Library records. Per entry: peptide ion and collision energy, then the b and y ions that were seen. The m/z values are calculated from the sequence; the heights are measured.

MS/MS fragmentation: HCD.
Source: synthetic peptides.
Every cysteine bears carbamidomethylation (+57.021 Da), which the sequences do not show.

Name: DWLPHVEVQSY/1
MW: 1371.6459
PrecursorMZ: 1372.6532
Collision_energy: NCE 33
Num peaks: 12
182.081 4 y1
302.114 100 b2
415.198 37 b3
512.250 21 b4
649.309 95 b5
724.351 6 y6
748.378 65 b6
861.410 22 y7
877.420 56 b7
958.463 73 y8
976.489 20 b8
1104.547 5 b9

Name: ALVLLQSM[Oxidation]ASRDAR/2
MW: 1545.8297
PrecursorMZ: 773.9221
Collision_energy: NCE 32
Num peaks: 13
175.119 10 y1
185.128 11 b2
246.156 100 y2
284.197 21 b3
361.183 3 y3
397.281 14 b4
510.365 6 b5
632.327 1 y11^2+
638.424 2 b6
675.353 2 y6
909.421 1 y8
1037.479 2 y9
1301.688 22 b12

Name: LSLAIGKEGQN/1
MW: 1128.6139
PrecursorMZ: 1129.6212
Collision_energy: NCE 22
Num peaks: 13
385.245 20 b4
498.329 23 b5
555.350 9 b6
575.278 19 y5
632.300 100 y6
683.445 34 b7
745.384 37 y7
812.488 75 b8
816.421 29 y8
869.509 22 b9
929.505 15 y9
997.568 97 b10
1016.537 3 y10

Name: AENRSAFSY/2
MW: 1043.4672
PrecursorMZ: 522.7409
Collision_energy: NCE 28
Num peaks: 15
182.081 68 y1
201.087 8 b2
269.113 71 y2
315.154 2 b6^2+
388.688 3 b7^2+
416.182 4 y3
432.204 8 b8^2+
471.231 6 b4
558.263 5 b5
629.300 34 b6
730.352 2 y6
776.369 100 b7
844.395 21 y7
863.401 65 b8
973.437 2 y8

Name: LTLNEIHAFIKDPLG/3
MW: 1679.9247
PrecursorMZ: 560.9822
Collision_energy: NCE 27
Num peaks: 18
189.123 3 y2
215.139 29 b2
286.176 17 y3
401.203 5 y4
499.277 6 y9^2+
529.298 7 y5
555.819 5 y10^2+
620.340 3 y11^2+
642.382 4 y6
677.362 34 y12^2+
698.385 2 b12^2+
733.904 100 y13^2+
746.912 5 b13^2+
784.428 66 y14^2+
789.451 12 y7
803.454 2 b14^2+
860.488 9 y8
997.547 6 y9

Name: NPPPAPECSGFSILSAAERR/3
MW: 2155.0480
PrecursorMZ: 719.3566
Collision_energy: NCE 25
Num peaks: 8
166.114 4 y2^2+
212.103 13 b2
266.154 4 y4^2+
309.156 9 b3
840.412 23 y15^2+
875.931 4 y16^2+
924.457 47 y17^2+
972.983 100 y18^2+

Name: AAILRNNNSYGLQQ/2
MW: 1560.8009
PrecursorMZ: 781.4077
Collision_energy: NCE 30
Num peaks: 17
147.076 95 y1
256.166 19 b3
275.135 58 y2
445.241 7 y4
525.351 20 b5
587.802 27 b11^2+
639.394 16 b6
644.344 10 b12^2+
708.373 10 b13^2+
753.437 17 b7
867.480 35 b8
954.512 40 b9
1117.575 62 b10
1174.596 60 b11
1193.566 15 y10
1287.680 100 b12
1415.739 31 b13